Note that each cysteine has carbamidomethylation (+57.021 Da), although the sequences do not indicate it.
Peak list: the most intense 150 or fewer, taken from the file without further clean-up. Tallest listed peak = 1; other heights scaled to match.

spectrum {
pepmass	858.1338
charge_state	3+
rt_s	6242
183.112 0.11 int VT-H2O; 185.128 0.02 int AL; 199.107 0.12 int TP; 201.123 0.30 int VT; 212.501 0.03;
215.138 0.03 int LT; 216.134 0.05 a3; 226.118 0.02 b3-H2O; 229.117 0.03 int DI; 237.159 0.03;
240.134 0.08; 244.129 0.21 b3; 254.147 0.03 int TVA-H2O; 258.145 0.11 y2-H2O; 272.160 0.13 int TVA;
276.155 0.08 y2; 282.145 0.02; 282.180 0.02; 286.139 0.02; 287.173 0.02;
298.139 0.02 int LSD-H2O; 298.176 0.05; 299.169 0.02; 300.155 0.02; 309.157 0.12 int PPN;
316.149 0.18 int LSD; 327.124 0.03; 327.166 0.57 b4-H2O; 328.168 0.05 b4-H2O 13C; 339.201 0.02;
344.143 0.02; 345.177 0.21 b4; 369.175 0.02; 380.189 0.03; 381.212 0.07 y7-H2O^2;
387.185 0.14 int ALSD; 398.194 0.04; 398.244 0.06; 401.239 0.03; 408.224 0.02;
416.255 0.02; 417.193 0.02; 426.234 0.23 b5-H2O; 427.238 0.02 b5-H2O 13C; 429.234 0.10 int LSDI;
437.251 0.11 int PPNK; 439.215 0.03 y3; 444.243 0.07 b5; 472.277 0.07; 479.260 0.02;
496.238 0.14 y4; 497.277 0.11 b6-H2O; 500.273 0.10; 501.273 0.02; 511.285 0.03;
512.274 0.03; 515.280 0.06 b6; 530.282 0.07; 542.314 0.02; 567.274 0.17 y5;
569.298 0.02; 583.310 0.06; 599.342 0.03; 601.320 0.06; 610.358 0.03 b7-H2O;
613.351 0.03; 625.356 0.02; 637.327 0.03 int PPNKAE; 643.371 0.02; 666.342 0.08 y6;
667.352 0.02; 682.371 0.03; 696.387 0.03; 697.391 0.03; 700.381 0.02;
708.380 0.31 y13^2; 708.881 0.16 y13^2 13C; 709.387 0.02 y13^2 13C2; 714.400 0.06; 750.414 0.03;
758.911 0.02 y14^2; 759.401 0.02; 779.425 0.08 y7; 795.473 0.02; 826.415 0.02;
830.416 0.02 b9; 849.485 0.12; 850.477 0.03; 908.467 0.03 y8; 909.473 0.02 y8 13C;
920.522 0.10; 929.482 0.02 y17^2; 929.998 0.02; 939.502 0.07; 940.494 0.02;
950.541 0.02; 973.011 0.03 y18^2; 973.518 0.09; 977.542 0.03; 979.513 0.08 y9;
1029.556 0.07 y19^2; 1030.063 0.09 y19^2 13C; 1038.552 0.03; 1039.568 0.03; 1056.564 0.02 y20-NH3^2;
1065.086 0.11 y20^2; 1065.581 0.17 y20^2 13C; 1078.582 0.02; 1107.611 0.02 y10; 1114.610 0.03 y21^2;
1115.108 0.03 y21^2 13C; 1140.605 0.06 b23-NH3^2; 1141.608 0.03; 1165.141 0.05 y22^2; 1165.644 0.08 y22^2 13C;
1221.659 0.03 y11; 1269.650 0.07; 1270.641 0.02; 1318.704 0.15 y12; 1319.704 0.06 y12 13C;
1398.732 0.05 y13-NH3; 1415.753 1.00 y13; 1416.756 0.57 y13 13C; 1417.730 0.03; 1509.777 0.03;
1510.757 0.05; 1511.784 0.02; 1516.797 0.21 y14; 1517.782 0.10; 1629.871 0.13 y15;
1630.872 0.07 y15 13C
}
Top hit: SGVTVALSDILTPPNKAEIVAGYEK
Match probability: 99%
Error: -0.0 ppm | Explained intensity: 76% | Backbone bonds with an ion: 21 of 24 | Measured neutral mass: 2571.380 Da | Residues the ladder does not order: S1-V3, E24-K25

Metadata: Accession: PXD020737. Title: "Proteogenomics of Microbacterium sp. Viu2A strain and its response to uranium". Material from Microbacterium sp. was analysed. Experimental condition: strain: Viu2A. Protease used: trypsin. The mass spectrometer used for acquisition was Q Exactive HF.